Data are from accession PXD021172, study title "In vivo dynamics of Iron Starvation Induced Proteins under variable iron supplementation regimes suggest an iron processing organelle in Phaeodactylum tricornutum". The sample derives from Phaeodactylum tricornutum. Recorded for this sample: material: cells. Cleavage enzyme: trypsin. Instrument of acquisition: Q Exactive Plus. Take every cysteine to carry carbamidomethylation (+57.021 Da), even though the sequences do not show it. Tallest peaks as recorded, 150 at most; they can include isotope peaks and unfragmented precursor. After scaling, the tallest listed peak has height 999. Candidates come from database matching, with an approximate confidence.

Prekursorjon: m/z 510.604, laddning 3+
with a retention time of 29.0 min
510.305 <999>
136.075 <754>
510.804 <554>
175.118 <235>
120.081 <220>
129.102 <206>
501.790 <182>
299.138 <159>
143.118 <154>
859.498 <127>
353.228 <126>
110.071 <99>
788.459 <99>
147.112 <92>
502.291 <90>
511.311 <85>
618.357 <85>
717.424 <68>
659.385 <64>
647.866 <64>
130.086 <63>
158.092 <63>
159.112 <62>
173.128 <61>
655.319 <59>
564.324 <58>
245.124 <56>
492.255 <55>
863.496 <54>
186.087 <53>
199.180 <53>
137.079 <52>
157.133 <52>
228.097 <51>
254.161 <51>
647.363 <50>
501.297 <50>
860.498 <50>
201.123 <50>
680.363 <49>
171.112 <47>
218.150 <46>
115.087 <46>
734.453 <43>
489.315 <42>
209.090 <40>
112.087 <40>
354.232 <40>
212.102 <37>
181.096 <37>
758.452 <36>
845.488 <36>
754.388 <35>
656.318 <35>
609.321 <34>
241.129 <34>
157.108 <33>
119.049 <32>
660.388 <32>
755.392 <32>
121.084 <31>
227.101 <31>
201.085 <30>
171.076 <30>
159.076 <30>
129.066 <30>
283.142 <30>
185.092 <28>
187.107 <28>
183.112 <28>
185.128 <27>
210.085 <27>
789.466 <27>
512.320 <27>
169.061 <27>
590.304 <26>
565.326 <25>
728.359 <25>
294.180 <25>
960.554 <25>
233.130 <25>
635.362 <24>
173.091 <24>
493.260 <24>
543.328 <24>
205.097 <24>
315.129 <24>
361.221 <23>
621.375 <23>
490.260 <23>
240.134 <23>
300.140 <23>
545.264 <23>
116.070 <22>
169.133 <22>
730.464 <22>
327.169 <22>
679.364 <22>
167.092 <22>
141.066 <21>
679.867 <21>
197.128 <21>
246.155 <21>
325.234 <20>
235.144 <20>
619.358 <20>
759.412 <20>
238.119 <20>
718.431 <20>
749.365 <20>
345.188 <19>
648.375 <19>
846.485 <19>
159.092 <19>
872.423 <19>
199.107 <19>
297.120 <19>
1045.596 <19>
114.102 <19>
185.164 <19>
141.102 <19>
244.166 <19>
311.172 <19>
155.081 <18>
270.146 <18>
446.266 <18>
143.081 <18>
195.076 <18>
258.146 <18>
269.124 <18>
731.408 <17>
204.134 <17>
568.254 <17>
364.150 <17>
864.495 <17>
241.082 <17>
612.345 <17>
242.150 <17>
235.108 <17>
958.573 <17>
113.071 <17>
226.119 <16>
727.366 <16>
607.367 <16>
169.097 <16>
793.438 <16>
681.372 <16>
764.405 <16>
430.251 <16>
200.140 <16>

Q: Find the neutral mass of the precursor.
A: 1528.790 Da = 3 × (m/z − 1.00728).

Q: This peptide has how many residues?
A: Residue count: 14.

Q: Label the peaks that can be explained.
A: 147.11 is y1 +K | 489.32 is y4 +SVR | 618.36 is y5 +E | 717.42 is y6 +V | 788.46 is y7 +A | 859.50 is y8 +A | 430.25 is y8^2 | 958.57 is y9 +V | 1045.60 is y10 +S | 129.10 is y1-H2O | 130.09 is y1-NH3 | 299.14 is a2 | 240.13 is internal SVA-H2O | 242.15 is internal VAA | 258.15 is internal SVA | 112.09 is imm(R-NH3) | 136.08 is imm(Y) | 137.08 is imm(Y) M+1 | 300.14 is a2 M+1 | 619.36 is y5 M+1 | 718.43 is y6 M+1 | 789.47 is y7 M+1 | 860.50 is y8 M+1

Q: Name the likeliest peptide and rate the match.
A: YYGTSVAAVESVRK
Match probability: 0.99

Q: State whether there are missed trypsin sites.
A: The number of missed sites is 1: after R13.

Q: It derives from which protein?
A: guanylate kinase (PHATRDRAFT_11281, B7FVM9), residues 82 to 95.